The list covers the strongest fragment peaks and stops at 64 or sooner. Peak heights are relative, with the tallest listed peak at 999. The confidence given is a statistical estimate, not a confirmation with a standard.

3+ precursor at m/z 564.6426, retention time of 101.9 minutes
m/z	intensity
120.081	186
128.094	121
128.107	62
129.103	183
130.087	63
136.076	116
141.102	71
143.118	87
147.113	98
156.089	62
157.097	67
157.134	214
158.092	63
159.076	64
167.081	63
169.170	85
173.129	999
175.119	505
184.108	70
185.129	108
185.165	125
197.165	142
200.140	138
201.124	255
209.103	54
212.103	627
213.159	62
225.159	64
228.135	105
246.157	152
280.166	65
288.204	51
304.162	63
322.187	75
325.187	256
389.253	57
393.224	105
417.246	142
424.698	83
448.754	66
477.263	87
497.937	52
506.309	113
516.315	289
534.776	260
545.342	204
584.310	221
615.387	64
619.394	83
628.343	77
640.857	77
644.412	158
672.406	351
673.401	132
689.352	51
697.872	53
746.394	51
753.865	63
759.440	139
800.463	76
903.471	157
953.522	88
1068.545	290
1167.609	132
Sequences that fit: {"TVPNIVN(deam)GHDVGVLTR": 0.99}
Modified residues: deamidation on N7; Theoretical neutral mass: 1690.9002 Da; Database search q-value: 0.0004; Protein match: Intestinal acid phosphatase (pho-1, Q19076); Location: 262-277; Organism: Caenorhabditis elegans
Fragment assignments:
175.119	y1
389.253	y3
545.342	y5
644.412	y6
759.440	y7
448.754	y8(2+)
953.522	y9
477.263	y9(2+)
1068.545	y10
534.776	y10(2+)
1167.609	y11
584.310	y11(2+)
640.857	y12(2+)
697.872	y13(2+)
746.394	y14(2+)
497.937	y14(3+)
201.124	b2
158.092	y1-NH3
689.352	y13-NH3(2+)
280.166	b3-H2O
173.129	a2
129.103	internal-VG-CO
157.097	internal-VG
184.108	internal-PN-CO
185.165	internal-IV-CO
200.140	internal-NI-CO
212.103	internal-PN
213.159	internal-IV
228.135	internal-NI
325.187	internal-PNI

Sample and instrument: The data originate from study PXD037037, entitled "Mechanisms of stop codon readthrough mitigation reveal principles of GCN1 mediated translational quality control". The study covers Caenorhabditis elegans and Homo sapiens. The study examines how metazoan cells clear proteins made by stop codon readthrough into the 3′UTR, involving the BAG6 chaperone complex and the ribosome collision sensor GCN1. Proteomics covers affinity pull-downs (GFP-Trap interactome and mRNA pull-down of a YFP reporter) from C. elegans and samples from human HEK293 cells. The digesting enzyme was trypsin. Acquired on Q Exactive HF with HCD.